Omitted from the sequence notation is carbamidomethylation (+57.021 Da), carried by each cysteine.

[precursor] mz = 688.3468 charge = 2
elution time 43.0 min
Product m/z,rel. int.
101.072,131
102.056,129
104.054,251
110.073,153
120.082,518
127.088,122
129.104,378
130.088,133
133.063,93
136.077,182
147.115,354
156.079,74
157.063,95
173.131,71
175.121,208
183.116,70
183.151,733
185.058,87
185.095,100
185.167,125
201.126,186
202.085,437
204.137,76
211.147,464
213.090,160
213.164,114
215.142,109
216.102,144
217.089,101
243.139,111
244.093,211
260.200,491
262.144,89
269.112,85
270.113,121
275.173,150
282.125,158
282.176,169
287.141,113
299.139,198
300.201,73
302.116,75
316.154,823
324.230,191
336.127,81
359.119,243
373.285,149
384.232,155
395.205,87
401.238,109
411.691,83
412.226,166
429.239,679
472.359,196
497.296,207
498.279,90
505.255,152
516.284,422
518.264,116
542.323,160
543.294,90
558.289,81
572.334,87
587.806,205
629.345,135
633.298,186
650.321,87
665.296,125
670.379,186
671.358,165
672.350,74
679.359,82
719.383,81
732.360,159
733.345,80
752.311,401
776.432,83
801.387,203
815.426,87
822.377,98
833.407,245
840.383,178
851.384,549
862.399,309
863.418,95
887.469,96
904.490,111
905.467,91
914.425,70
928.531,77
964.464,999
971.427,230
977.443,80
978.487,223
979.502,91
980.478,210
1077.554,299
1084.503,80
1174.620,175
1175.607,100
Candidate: SNPIIVSCGWDK
How sure: almost certain, 99%
Elemental formula: C60H94N16O19S
Calculated mass: 1374.6602 Da
Precursor mass error: +13.7 ppm
Share of listed intensity explained: 26%
Bonds covered: 8 of 11
Species: Homo sapiens
Measured neutral mass: 1374.679 Da
Peptide ends: one end was not made by the enzyme
Annotated peaks: 129.104 [y1-H2O] | 130.088 [y1-NH3] | 147.115 [y1] | 185.058 [b2-NH3] | 202.085 [b2] | 262.144 [y2] | 299.139 [b3] | 324.230 [int PII] | 384.232 [a4] | 412.226 [b4] | 505.255 [y4] | 587.806 [y10++] | 752.311 [y6] | 851.384 [y7] | 964.464 [y8] | 1077.554 [y9] | 1174.620 [y10]

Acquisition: Material from Homo sapiens was analysed. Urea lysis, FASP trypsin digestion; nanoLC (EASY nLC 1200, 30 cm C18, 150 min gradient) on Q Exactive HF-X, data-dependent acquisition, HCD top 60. Sample conditions: strain: HK-2; material: cells. The peptides result from digestion with trypsin. Fragmentation used: HCD.